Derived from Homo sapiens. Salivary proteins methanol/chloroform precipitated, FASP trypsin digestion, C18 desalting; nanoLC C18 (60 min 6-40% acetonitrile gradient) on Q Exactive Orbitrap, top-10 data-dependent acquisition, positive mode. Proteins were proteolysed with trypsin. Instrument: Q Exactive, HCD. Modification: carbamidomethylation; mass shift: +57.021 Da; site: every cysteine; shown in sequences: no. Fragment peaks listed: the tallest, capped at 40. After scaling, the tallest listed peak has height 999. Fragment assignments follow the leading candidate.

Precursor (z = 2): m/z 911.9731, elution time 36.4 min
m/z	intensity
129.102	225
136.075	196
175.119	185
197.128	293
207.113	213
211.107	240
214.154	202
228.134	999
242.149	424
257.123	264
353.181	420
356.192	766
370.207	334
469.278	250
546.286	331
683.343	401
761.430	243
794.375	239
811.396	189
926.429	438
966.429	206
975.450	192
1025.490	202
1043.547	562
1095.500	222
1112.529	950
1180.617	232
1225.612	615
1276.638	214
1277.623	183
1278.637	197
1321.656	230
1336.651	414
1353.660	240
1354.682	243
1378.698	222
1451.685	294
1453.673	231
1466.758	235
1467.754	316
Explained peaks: 129.102 (y1-H2O) | 211.107 (b2-NH3) | 214.154 (QL-CO internal) | 228.134 (b2) | 242.149 (QL internal) | 257.123 (QQ internal) | 356.192 (b3) | 370.207 (QQL internal) | 469.278 (b4) | 546.286 (y5) | 683.343 (y6) | 794.375 (y7-NH3) | 811.396 (y7) | 926.429 (y8) | 1025.490 (y9) | 1095.500 (y10-NH3) | 1112.529 (y10) | 1225.612 (y11) | 1336.651 (y12-NH3) | 1353.660 (y12) | 1466.758 (y13) | 1467.754 (y13 13C)
Candidate sequences:
#1 VQQLQISVDQHGDNLK via the M+1 peak - 0.90
Bond coverage: 10 of 15
Taxon: Homo sapiens
Precursor neutral mass: 1821.932 Da (M+1 peak)
Residues the ladder does not order: V1-Q2, G12-K16